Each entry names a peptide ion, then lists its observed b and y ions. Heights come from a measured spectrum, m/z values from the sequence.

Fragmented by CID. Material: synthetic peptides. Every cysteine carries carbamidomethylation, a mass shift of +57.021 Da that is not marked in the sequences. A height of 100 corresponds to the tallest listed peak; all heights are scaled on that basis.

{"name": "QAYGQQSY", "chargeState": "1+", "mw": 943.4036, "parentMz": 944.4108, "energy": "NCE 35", "MZ": [363.166,397.172,420.188,525.230,548.246,582.252,676.305,745.315,763.337,816.352], "rel_int": [3,15,7,5,22,14,23,100,26,3], "ion": ["b3","y3","b4","y4","b5","y5","b6","y6","b7","y7"]}

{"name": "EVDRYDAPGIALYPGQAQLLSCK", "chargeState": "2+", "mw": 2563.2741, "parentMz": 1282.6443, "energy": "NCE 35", "MZ": [394.175,500.246,507.260,620.344,663.310,748.402,778.337,819.439,849.374,946.427,947.498,1003.448,1004.519,1086.060,1101.572,1111.075,1116.532,1168.589,1187.569,1209.592,1218.123,1264.635,1300.653,1377.719,1448.757,1463.717,1560.769,1561.841,1617.791,1618.862,1715.915,1745.849,1786.952,1816.886,1901.979,1944.945], "rel_int": [3,3,4,5,3,3,62,6,19,1,2,4,6,3,100,32,19,2,13,2,5,34,20,10,20,81,2,3,2,5,22,4,40,4,2,3], "ion": ["y3","b4","y4","y5","b5","y6","b6","y7","b7","b8","y8","b9","y9","b20²⁺","y10","y20²⁺","b10","y21²⁺","b11","b22²⁺","y22²⁺","y11","b12","y12","y13","b13","b14","y14","b15","y15","y16","b16","y17","b17","y18","b18"]}

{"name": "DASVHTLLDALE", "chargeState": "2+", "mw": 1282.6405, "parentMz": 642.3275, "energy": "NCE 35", "MZ": [261.145,332.182,419.227,447.209,456.245,476.740,510.231,512.259,549.295,560.293,568.801,611.278,724.362,774.424,837.446,911.483,952.473,1010.552,1023.511,1097.584,1136.595], "rel_int": [16,6,1,12,2,4,6,78,4,44,98,3,9,2,31,3,24,1,100,1,37], "ion": ["y2","y3","b8²⁺","y4","y8²⁺","b9²⁺","b5","b10²⁺","y10²⁺","y5","b11²⁺","b6","b7","y7","b8","y8","b9","y9","b10","y10","b11"]}

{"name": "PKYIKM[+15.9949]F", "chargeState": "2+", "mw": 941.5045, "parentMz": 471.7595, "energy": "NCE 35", "MZ": [166.086,226.155,313.122,359.186,389.218,423.233,441.217,502.302,554.301,630.397,717.364,777.433,845.459], "rel_int": [12,41,18,4,51,27,31,18,20,29,100,6,6], "ion": ["y1","b2","y2","y5²⁺","b3","y6²⁺","y3","b4","y4","b5","y5","b6","y6"]}